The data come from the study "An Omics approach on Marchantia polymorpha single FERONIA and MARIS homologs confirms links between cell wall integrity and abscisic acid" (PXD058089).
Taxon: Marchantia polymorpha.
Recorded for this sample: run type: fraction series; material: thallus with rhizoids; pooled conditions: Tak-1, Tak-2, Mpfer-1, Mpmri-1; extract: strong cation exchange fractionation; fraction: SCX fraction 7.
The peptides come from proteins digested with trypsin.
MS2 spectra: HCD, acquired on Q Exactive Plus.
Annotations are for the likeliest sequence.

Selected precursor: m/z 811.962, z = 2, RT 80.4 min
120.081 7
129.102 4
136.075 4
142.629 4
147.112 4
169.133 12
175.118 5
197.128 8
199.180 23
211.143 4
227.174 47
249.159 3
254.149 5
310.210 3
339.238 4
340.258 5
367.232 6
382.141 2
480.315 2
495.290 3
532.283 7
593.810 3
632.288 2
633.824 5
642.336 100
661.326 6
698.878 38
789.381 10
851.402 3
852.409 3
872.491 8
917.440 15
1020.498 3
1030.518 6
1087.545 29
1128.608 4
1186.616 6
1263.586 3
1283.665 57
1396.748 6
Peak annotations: 175.118: y_1 +R, 532.283: y_5, 661.326: y_6 +E, 789.381: y_7 +Q, 917.440: y_8 +Q, 1030.518: y_9 +L, 1087.545: y_10 +G, 1186.616: y_11 +V, 593.810: y_11++, 1283.665: y_12 +P, 642.336: y_12++, 1396.748: y_13 +L, 698.878: y_13++, 227.174: b_2 +LI, 340.258: b_3 +L, 633.824: y_12-NH3++, 199.180: a_2, 169.133: int. PV-CO, 197.128: int. PV, 211.143: int. LP, 254.149: int. PVG, 310.210: int. LPV, 367.232: int. LPVG, 495.290: int. PVGLQ
Top candidate: LILPVGLQQESGNVR (confidence 0.99)
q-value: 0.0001
Taxon: Marchantia polymorpha
Order not fixed by the main ion series: S11-V14